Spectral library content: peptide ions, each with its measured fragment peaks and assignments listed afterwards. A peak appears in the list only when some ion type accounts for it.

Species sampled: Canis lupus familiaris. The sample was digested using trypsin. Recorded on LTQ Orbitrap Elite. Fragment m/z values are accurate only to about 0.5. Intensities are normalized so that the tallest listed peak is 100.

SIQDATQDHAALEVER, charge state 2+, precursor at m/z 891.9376
532.3 51 y4
661.5 30 y12-H2O^2
716.4 66 y6
717.5 38 y6 iso1
726.5 34 b7-H2O
791.9 33 y14^2
841.3 27 b8-H2O
924.6 100 y8
1039.6 81 y9
1067.5 49 b10
1138.5 28 b11
1167.5 45 y10
1251.6 74 b12
1268.8 38 y11
1339.7 29 y12
1380.7 62 b13
Chance of being right: 99%

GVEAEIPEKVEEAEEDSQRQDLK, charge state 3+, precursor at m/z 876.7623
437.9 4 y7^2
599.3 4 b6
782.0 8 y20^3
825.0 28 y21^3
989.4 5 y8
1015.8 100 y17^2
1072.2 27 y18^2
1136.9 17 y19^2
1172.3 12 y20^2
1185.2 29 b21^2
Chance of being right: 99%